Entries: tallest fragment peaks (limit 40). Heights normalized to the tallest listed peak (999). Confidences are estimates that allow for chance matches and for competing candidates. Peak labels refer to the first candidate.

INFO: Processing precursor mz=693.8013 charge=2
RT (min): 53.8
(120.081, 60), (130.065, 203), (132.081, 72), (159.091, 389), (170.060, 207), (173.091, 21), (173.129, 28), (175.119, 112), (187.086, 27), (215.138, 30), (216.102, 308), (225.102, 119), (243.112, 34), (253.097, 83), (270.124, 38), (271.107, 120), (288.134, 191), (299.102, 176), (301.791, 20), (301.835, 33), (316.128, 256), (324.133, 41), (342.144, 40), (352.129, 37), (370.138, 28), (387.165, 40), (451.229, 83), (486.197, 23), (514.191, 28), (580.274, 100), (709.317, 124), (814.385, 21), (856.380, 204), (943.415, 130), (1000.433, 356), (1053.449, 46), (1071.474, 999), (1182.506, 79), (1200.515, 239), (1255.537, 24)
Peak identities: 175.119 (y1), 451.229 (y3), 580.274 (y4), 709.317 (y5), 856.380 (y6), 943.415 (y7), 1000.433 (y8), 1071.474 (y9), 1200.515 (y10), 316.128 (b2), 387.165 (b3), 1053.449 (y9-H2O), 1182.506 (y10-H2O), 288.134 (a2), 120.081 (imm. F), 159.091 (imm. W)
Peptide: WEAGSFEEFER
Probability: 99%
Elemental formula: C63H83N15O21
Calculated mass: 1385.5888 Da
Bond coverage: 9 of 10
Protein's organism: Sordaria macrospora

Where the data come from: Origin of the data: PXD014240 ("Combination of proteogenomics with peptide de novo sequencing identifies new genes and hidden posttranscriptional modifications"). The sample derives from Sordaria macrospora. Sample conditions: strain: R19027 (wild type); genotype: wild type; genome: PRJNA391581; material: mycelium; time: 7 days; medium: BMM liquid medium; method: trypsin digestion, pH 8. Enzymatic digestion was performed using trypsin.